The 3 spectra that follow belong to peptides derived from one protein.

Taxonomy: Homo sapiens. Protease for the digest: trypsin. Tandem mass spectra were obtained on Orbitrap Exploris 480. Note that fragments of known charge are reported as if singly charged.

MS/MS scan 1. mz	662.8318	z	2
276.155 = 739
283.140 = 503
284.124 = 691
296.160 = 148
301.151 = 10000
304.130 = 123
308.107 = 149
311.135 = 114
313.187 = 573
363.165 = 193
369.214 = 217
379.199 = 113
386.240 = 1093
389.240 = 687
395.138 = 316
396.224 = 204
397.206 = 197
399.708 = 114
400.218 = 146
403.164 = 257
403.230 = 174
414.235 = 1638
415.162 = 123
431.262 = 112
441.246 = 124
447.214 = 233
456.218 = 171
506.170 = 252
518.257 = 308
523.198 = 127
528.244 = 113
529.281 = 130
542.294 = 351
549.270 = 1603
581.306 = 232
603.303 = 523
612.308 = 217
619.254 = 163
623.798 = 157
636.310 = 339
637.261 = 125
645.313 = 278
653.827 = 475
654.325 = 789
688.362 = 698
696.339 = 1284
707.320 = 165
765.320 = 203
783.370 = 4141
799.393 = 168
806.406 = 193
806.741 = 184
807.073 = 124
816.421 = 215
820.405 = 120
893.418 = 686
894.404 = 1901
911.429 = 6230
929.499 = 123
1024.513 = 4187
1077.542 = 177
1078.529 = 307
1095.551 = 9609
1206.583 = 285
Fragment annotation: [(276.155, "y2"), (389.240, "y3"), (549.270, "y4"), (696.339, "y5"), (783.370, "y6"), (911.429, "y7"), (456.218, "y7²⁺"), (1024.513, "y8"), (1095.551, "y9"), (612.308, "y10²⁺"), (301.151, "b3"), (414.235, "b4"), (542.294, "b5"), (893.418, "y7-H2O"), (894.404, "y7-NH3"), (447.214, "y7-H2O²⁺"), (1077.542, "y9-H2O"), (1078.529, "y9-NH3"), (1206.583, "y10-NH3"), (603.303, "y10-H2O²⁺"), (283.140, "b3-H2O"), (284.124, "b3-NH3"), (396.224, "b4-H2O"), (397.206, "b4-NH3"), (386.240, "a4"), (653.827, "parent-H2O²⁺"), (654.325, "parent-NH3²⁺"), (308.107, "internal FC[Carbamidomethyl]"), (313.187, "internal QAI"), (363.165, "internal QSF"), (395.138, "internal SFC[Carbamidomethyl]"), (400.218, "internal AIQS"), (403.164, "internal C[Carbamidomethyl]LE"), (441.246, "internal QAIQ"), (523.198, "internal QSFC[Carbamidomethyl]")]
Hits:
  TQAIQSFC[Carbamidomethyl]LEK - 99%

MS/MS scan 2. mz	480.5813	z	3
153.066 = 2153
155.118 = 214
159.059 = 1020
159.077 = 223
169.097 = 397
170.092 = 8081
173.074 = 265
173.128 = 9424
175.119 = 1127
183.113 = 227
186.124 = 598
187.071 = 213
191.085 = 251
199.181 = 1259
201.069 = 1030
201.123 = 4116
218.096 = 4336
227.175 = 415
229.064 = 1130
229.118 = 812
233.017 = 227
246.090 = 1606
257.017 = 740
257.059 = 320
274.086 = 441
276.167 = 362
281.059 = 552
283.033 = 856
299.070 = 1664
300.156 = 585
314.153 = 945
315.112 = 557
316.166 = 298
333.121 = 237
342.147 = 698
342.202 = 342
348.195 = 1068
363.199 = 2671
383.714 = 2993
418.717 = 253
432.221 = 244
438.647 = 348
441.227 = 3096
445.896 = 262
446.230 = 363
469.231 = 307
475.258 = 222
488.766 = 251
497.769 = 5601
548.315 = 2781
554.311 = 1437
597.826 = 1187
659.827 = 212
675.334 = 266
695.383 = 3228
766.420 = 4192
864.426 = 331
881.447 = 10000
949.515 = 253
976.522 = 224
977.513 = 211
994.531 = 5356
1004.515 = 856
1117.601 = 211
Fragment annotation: [(175.119, "y1"), (276.167, "y2"), (363.199, "y3"), (548.315, "y4"), (695.383, "y5"), (348.195, "y5²⁺"), (766.420, "y6"), (383.714, "y6²⁺"), (881.447, "y7"), (441.227, "y7²⁺"), (994.531, "y8"), (497.769, "y8²⁺"), (554.311, "y9²⁺"), (597.826, "y10²⁺"), (246.090, "b2"), (333.121, "b3"), (864.426, "y7-NH3"), (432.221, "y7-H2O²⁺"), (976.522, "y8-H2O"), (977.513, "y8-NH3"), (488.766, "y8-H2O²⁺"), (229.064, "b2-NH3"), (315.112, "b3-H2O"), (218.096, "a2"), (159.077, "internal DA-CO"), (173.128, "internal SI-CO"), (183.113, "internal SI-H2O"), (187.071, "internal DA"), (199.181, "internal II-CO"), (201.123, "internal SI"), (227.175, "internal II"), (229.118, "internal ID"), (300.156, "internal IDA"), (342.202, "internal IID")]
Hits:
  NMSIIDAFK[Carbamidomethyl]STR - 90%

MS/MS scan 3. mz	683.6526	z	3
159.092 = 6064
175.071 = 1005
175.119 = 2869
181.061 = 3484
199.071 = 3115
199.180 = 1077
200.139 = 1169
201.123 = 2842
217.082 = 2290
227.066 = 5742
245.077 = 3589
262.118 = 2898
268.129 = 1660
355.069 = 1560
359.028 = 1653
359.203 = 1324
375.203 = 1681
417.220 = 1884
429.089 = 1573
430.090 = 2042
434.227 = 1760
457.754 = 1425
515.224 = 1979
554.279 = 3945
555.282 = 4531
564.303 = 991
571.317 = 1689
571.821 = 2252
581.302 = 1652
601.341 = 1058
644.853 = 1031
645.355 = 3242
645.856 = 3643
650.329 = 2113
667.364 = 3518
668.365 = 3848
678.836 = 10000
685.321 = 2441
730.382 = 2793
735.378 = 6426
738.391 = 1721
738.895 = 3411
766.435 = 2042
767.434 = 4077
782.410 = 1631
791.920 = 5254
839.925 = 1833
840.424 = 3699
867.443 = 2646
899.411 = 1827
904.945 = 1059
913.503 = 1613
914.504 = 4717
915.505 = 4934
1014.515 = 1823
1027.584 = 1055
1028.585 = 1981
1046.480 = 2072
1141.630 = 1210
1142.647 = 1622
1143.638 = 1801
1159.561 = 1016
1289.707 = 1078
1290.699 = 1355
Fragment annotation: [(175.119, "y1"), (417.220, "y3"), (554.279, "y4"), (667.364, "y5"), (766.435, "y6"), (913.503, "y7"), (1141.630, "y9"), (571.317, "y9²⁺"), (644.853, "y10²⁺"), (245.077, "b2"), (650.329, "y5-NH3"), (375.203, "y6-NH3²⁺"), (227.066, "b2-H2O"), (217.082, "a2"), (159.092, "imm(W)"), (571.821, "y9²⁺ iso1")]
Hits:
  EDENSWFN[Deamidated]LFVIHQNR - 85%
  anything else - 15%

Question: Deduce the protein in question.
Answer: Double-strand break repair protein MRE11 (MRE11, P49959).

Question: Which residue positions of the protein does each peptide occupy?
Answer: EDENSWFNLFVIHQNR (205-220), TQAIQSFCLEK (329-339), NMSIIDAFKSTR (617-628).

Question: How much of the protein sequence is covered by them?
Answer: 6% coverage, from 39 of 708 residues.